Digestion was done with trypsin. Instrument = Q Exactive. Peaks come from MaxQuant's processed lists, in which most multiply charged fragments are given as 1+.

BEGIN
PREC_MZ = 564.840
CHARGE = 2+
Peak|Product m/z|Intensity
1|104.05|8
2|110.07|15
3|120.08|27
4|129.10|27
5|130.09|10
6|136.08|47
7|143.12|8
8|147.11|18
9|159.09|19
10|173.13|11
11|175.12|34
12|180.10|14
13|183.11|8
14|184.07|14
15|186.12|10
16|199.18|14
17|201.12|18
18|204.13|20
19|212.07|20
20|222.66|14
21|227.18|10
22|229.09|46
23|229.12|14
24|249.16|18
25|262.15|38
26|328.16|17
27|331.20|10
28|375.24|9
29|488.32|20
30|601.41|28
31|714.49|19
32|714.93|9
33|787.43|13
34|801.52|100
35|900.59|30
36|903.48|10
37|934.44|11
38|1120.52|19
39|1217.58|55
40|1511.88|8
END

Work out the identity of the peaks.
175.12 = y(1), 212.07 = b(2)-NH3, 229.09 = b(2), 328.16 = b(3), 375.24 = y(3), 488.32 = y(4), 601.41 = y(5), 714.49 = y(6), 801.52 = y(7), 900.59 = y(8)

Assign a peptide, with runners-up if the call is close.
NNVSLLITVR
Confidence in the match: 0.99

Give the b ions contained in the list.
b2 and b3.

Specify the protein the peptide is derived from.
Metallo-beta-lactamase domain-containing protein (Tb07.13M20.130, Q57YC7), residues 63 to 72.

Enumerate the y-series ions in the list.
y1, y3, y4, y5, y6, y7 and y8.

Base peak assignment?
m/z 801.52: y(7), the last 7 residues (SLLITVR), charge 1+.